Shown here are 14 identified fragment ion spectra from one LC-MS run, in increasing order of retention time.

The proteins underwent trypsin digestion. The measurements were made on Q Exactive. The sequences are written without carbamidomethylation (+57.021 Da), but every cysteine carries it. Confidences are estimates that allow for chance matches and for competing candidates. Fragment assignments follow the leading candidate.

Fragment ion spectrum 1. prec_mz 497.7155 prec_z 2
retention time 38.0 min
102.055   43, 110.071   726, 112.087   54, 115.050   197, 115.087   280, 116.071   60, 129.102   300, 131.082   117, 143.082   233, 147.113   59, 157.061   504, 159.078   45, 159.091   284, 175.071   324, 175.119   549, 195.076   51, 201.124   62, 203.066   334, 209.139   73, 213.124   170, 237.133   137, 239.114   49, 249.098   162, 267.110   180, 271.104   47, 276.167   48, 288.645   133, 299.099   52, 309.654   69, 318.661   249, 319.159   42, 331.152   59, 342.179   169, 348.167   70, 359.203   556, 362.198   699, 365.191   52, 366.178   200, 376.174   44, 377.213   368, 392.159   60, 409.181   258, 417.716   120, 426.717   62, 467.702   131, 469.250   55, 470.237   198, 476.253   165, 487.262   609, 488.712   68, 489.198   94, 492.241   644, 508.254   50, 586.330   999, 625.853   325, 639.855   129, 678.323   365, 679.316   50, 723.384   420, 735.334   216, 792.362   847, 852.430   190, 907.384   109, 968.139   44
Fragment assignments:
112.087: imm. R-17
159.091: imm. W
175.071: a2
175.119: y1
203.066: b2
276.167: y2
299.099: b4-18
331.152: y5-17^2+
359.203: y3-18
377.213: y3
488.712: parent-18^2+
489.198: parent-17^2+
492.241: y4
678.323: y5
735.334: y6
792.362: y7
907.384: y8
Top hit: SDGGWDTTR, probability 0.99

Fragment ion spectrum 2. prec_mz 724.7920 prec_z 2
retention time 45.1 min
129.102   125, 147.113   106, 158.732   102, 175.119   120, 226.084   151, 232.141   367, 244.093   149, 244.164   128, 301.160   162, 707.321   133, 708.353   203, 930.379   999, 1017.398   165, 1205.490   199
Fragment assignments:
175.119: y1
226.084: b2-18
232.141: y2
244.093: b2
930.379: y7
1205.490: y10
Top hit: ENSTSPCYYDGR, probability 0.90

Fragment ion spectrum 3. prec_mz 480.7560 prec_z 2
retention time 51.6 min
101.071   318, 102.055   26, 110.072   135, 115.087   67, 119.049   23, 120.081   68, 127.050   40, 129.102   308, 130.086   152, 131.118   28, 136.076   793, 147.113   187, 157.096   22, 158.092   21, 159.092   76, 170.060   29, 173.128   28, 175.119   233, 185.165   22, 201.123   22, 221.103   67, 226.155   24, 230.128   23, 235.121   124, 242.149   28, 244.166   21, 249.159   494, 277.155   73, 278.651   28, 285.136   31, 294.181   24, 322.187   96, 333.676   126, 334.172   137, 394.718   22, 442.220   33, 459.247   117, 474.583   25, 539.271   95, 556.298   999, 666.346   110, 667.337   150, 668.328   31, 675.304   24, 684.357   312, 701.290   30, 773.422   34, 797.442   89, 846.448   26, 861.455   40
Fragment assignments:
101.071: imm. Q
110.072: imm. H
120.081: imm. F
136.076: imm. Y
158.092: y1-17
175.119: y1
235.121: PH internal
242.149: LQ internal
249.159: a2
277.155: b2
278.651: y4^2+
285.136: HF internal
322.187: y2
334.172: y5-17^2+
442.220: y3-17
459.247: y3
539.271: y4-17
556.298: y4
667.337: y5-17
684.357: y5
797.442: y6
Top hit: YLQPHFR, probability 0.99

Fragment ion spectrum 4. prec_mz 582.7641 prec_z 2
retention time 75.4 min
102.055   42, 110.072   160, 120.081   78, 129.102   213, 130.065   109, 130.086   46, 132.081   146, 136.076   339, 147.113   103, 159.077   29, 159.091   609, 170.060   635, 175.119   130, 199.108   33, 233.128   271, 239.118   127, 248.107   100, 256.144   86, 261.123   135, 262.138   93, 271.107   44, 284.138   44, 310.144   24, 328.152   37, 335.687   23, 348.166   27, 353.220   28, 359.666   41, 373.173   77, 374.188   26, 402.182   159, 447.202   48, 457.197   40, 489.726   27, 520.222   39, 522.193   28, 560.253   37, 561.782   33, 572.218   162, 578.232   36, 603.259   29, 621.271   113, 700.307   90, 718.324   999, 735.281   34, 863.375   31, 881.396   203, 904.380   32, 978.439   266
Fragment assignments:
102.055: imm. E
129.102: y1-18
130.086: y1-17
136.076: imm. Y
147.113: y1
159.091: imm. W
199.108: PT internal
233.128: PY-28 internal
256.144: a2
261.123: PY internal
262.138: y2
284.138: b2
328.152: PTE internal
359.666: y6^2+
373.173: y3-18
447.202: b3
489.726: y8^2+
520.222: y4
572.218: PTEED internal
603.259: y5-18
621.271: y5
700.307: y6-18
718.324: y6
863.375: y7-18
978.439: y8
Top hit: WPYPTEEDK, probability 0.99

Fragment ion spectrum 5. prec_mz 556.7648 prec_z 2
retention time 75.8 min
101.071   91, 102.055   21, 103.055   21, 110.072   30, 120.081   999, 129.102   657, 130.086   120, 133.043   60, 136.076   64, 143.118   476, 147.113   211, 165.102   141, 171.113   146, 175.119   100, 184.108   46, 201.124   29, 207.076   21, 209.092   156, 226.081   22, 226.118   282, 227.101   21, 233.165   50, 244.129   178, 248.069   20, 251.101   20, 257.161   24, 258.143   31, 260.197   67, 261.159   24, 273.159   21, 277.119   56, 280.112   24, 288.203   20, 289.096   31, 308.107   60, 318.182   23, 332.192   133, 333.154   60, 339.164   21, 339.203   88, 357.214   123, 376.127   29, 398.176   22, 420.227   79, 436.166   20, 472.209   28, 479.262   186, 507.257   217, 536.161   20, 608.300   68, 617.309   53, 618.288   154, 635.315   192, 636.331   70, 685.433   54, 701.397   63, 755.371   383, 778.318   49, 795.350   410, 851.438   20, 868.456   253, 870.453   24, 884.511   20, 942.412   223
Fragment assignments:
101.071: imm. Q
120.081: imm. F
129.102: y1-18
130.086: y1-17
133.043: imm. C(cam)
143.118: a2
147.113: y1
171.113: b2
233.165: LF-28 internal
248.069: SC internal
260.197: y2
261.159: LF internal
280.112: FC-28 internal
289.096: CQ internal
308.107: FC internal
318.182: b3
376.127: CQS internal
398.176: y6^2+
420.227: y3
436.166: FCQ internal
507.257: y4
536.161: CQSC internal
617.309: y5-18
618.288: y5-17
635.315: y5
778.318: y6-17
795.350: y6
942.412: y7
Top hit: GLFCQSCIK, probability 0.99

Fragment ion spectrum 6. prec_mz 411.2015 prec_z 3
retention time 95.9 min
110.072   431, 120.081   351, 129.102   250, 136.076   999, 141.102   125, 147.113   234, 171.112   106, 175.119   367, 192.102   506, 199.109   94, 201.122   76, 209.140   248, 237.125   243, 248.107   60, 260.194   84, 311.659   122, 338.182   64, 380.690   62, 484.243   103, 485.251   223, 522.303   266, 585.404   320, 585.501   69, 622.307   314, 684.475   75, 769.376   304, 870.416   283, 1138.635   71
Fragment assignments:
110.072: imm. H
120.081: imm. F
136.076: imm. Y
171.112: TP-28 internal
175.119: y1
199.109: TP internal
237.125: a2
311.659: y4^2+
338.182: y2
484.243: y7^2+
485.251: y3
622.307: y4
769.376: y5
870.416: y6
Top hit: YTPTFHFYR, probability 0.99

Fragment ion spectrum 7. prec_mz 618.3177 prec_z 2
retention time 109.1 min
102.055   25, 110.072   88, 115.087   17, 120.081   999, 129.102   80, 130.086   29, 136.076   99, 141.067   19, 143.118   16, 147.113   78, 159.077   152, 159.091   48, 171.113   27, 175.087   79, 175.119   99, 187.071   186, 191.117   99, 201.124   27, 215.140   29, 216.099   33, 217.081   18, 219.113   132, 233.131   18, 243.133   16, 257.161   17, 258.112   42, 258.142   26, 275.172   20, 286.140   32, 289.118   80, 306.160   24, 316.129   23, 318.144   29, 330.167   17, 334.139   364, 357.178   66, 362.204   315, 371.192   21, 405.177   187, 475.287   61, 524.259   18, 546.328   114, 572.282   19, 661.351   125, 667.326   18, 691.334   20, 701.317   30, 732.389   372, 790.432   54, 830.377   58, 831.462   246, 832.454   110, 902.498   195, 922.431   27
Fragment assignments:
120.081: imm. F
129.102: y1-18
130.086: y1-17
143.118: AV-28 internal
147.113: y1
159.077: a2
171.113: AV internal
187.071: b2
191.117: AF-28 internal
201.124: IS internal
216.099: SQ internal
219.113: AF internal
257.161: y2-18
258.142: y2-17
275.172: y2
286.140: VAD internal
316.129: b3-18
334.139: b3
357.178: AVAD internal
362.204: y3
371.192: ADAI internal
405.177: b4
475.287: y4
546.328: y5
661.351: y6
732.389: y7
831.462: y8
902.498: y9
Top hit: DAFAVADAISQK, probability 0.99

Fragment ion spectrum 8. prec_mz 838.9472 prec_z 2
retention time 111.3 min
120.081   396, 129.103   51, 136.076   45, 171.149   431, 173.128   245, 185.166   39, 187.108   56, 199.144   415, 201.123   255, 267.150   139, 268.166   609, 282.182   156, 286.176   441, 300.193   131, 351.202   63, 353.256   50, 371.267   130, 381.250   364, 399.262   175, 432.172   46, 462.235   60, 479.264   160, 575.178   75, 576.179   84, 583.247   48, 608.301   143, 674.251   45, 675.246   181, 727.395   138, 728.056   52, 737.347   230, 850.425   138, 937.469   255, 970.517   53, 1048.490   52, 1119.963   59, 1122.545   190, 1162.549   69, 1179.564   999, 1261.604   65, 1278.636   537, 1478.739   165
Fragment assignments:
120.081: imm. F
129.103: y1-18
171.149: a2
173.128: SI-28 internal
187.108: VS internal
199.144: b2
201.123: SI internal
268.166: b3-18
282.182: VSI-18 internal
286.176: b3
300.193: VSI internal
351.202: y3
371.267: a4
381.250: b4-18
399.262: b4
462.235: y4-17
479.264: y4
608.301: y5
737.347: y6
850.425: y7
937.469: y8
1048.490: y9-17
1122.545: y10
1162.549: y11-17
1179.564: y11
1261.604: y12-17
1278.636: y12
1478.739: y14
Top hit: VVSIVGGQSIEEQGFK, probability 0.99

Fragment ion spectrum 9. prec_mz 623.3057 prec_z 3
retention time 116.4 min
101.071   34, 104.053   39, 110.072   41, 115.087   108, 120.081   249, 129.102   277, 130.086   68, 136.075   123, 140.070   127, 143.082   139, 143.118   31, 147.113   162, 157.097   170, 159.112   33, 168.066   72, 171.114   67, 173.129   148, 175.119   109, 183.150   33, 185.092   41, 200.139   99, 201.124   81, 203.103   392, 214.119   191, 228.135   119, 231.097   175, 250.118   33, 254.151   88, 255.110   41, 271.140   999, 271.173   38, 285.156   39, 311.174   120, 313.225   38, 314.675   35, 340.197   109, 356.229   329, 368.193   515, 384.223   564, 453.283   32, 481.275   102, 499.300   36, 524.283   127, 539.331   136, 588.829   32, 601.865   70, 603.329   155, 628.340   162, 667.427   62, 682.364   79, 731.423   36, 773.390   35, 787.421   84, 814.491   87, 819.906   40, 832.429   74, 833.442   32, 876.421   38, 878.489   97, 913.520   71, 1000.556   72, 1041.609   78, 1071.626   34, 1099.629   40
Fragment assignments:
104.053: imm. M
120.081: imm. F
175.119: y1
203.103: a2
231.097: b2
539.331: y5-64
588.829: y10^2+
603.329: y5
667.427: y6-64
731.423: y6
814.491: y7-64
878.489: y7
Top hit: TEGSMDAANLFKPM[Oxidation]LAR, probability 0.90

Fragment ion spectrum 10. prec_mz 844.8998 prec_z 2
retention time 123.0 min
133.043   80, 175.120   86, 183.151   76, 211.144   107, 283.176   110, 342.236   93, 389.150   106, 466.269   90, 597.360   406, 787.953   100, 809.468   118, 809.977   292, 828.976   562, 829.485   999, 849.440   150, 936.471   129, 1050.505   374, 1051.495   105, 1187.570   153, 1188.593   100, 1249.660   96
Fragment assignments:
133.043: imm. C(cam)
175.120: y1
389.150: b3
849.440: y7
936.471: y8
1050.505: y9
1187.570: y10
Top hit: IDCLHNSAVMELMR, probability 0.90

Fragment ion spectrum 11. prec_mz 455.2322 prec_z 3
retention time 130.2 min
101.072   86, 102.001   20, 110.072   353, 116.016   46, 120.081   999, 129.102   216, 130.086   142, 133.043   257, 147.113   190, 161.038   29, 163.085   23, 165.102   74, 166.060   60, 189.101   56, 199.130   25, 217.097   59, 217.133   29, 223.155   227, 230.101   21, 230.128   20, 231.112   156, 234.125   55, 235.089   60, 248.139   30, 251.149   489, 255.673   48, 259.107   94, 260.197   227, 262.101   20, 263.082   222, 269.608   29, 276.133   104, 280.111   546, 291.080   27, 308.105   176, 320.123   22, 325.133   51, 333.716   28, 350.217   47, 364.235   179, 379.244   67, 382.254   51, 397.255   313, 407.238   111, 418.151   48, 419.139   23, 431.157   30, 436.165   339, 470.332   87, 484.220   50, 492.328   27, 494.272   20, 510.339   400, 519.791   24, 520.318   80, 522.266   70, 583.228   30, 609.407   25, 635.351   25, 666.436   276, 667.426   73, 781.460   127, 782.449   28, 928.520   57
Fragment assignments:
101.072: imm. Q
110.072: imm. H
120.081: imm. F
129.102: y1-18
130.086: y1-17
133.043: a1
147.113: y1
199.130: y3^2+
223.155: LH-28 internal
248.139: FQ-28 internal
251.149: LH internal
255.673: y4^2+
260.197: y2
276.133: FQ internal
280.111: a2
308.105: b2
320.123: FDG internal
333.716: y6^2+
350.217: VLH internal
364.235: LHI internal
379.244: y3-18
397.255: y3
407.238: GVLH internal
418.151: b3-18
419.139: b3-17
436.165: b3
492.328: y4-18
510.339: y4
519.791: y9-18^2+
583.228: b4
609.407: y5
781.460: y7
928.520: y8
Top hit: CFQFDGVLHIK, probability 0.99

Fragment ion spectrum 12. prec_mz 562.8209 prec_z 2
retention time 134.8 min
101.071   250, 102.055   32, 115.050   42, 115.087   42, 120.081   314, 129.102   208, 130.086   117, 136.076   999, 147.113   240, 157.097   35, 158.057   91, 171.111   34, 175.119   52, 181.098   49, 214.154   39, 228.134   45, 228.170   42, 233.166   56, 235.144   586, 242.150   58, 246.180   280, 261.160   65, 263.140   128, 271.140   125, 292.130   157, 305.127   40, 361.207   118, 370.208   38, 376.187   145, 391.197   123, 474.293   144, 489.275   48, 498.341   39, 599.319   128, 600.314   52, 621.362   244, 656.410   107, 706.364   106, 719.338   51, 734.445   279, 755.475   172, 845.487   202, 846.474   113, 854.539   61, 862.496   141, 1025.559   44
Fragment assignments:
101.071: imm. Q
120.081: imm. F
129.102: y1-18
130.086: y1-17
136.076: imm. Y
147.113: y1
214.154: QL-28 internal
228.170: y2-18
233.166: LF-28 internal
235.144: a2
242.150: QL internal
246.180: y2
261.160: LF internal
263.140: b2
292.130: YQ internal
361.207: y3
376.187: FLD internal
391.197: b3
474.293: y4
621.362: y5
734.445: y6
845.487: y7-17
862.496: y7
1025.559: y8
Top hit: VYQLFLDVK, probability 0.99

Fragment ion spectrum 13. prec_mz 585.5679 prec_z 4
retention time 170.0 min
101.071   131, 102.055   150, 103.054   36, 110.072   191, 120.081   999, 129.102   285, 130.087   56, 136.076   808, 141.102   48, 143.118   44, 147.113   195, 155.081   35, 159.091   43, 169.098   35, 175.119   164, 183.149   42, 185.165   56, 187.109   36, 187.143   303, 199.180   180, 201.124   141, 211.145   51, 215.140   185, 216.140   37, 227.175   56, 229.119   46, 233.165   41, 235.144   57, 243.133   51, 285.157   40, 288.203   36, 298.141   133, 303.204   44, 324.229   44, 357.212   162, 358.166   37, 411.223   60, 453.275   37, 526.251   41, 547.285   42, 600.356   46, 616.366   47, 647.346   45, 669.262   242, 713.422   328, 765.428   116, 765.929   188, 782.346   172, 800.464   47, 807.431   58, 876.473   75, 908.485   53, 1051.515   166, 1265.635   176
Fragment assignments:
102.055: imm. E
110.072: imm. H
129.102: y1-18
130.087: y1-17
136.076: imm. Y
147.113: y1
187.109: y2-17
187.143: a2
215.140: b2
298.141: PAE internal
303.204: y3
357.212: y7^2+
411.223: PAEI internal
616.366: y6
713.422: y7
876.473: y8
908.485: b9
1265.635: b12
Top hit: TLTAVHDGILEDVVYPAEIVGK, probability 0.90

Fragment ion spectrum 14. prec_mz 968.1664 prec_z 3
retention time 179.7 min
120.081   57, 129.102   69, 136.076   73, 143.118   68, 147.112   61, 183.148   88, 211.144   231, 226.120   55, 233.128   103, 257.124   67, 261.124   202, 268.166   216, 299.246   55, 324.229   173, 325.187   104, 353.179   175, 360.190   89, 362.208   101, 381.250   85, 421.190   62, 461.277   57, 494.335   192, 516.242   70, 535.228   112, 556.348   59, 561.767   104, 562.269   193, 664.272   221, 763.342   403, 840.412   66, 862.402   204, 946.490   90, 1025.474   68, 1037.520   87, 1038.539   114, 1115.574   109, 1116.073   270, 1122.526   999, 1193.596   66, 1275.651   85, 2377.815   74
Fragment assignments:
129.102: y1-18
136.076: imm. Y
143.118: a2
147.112: y1
183.148: LP-28 internal
211.144: LP internal
233.128: PY-28 internal
257.124: AGQ internal
261.124: PY internal
268.166: b3
324.229: LPI internal
360.190: VPY internal
362.208: YVV internal
381.250: b4
421.190: y4
494.335: b5
535.228: y5
561.767: y10^2+
664.272: y6
763.342: y7
862.402: y8
1025.474: y9
1122.526: y10
Top hit: GLPIILNGYIAGQEAGNVPYVVENGCGK, probability 0.90